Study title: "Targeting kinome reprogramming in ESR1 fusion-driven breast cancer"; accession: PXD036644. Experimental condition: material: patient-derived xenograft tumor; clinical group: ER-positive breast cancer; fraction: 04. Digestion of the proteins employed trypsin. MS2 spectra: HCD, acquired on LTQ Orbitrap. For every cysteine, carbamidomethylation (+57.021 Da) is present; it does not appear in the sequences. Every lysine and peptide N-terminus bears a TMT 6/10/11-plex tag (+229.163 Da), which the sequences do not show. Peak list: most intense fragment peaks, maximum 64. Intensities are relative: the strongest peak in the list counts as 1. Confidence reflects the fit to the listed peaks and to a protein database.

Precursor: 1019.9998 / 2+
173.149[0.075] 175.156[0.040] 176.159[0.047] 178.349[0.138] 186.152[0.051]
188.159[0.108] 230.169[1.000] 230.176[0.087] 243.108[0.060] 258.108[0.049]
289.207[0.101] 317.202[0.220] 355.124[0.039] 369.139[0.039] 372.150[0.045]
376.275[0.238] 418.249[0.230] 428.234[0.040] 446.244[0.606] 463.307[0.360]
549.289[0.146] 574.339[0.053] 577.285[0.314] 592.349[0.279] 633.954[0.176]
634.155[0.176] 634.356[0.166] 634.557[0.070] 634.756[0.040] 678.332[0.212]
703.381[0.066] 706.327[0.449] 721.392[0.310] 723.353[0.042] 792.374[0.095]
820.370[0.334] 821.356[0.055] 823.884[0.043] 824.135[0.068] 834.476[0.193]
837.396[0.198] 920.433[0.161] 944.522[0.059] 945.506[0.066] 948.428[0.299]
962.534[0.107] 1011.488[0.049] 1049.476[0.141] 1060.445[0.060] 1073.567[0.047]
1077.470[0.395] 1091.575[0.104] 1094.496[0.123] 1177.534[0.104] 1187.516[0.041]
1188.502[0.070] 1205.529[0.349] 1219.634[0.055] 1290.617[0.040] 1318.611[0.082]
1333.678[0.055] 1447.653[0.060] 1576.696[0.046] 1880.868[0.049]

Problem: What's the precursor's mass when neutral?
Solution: The calculation (m/z − 1.00728) × 2 returns 2037.985 Da.

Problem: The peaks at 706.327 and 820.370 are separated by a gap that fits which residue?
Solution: The spacing comes out at 114.043. That corresponds to asparagine (N), residue mass 114.043.

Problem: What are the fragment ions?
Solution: 376.275 is y1 +K, 463.307 is y2 +S, 592.349 is y3 +E, 721.392 is y4 +E, 834.476 is y5 +I, 962.534 is y6 +Q, 1091.575 is y7 +E, 1219.634 is y8 +Q, 1333.678 is y9 +N, 317.202 is b1 +S, 446.244 is b2 +E, 577.285 is b3 +M, 706.327 is b4 +E, 820.370 is b5 +N, 948.428 is b6 +Q, 1077.470 is b7 +E, 1205.529 is b8 +Q, 1318.611 is b9 +I, 1447.653 is b10 +E, 1576.696 is b11 +E, 574.339 is y3-H2O, 703.381 is y4-H2O, 944.522 is y6-H2O, 945.506 is y6-NH3, 1073.567 is y7-H2O, 723.353 is y10-NH3++, 428.234 is b2-H2O, 1060.445 is b7-NH3, 1187.516 is b8-H2O, 1188.502 is b8-NH3, 289.207 is a1, 418.249 is a2, 549.289 is a3, 678.332 is a4, 792.374 is a5, 920.433 is a6, 1049.476 is a7, 1177.534 is a8, 1290.617 is a9, 1011.488 is p-NH3++, 243.108 is NQ internal, 258.108 is QE internal, 372.150 is ENQ internal, 230.169 is cleaved tag

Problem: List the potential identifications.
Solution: SEMENQEQIEESK
Chance of being right: 0.99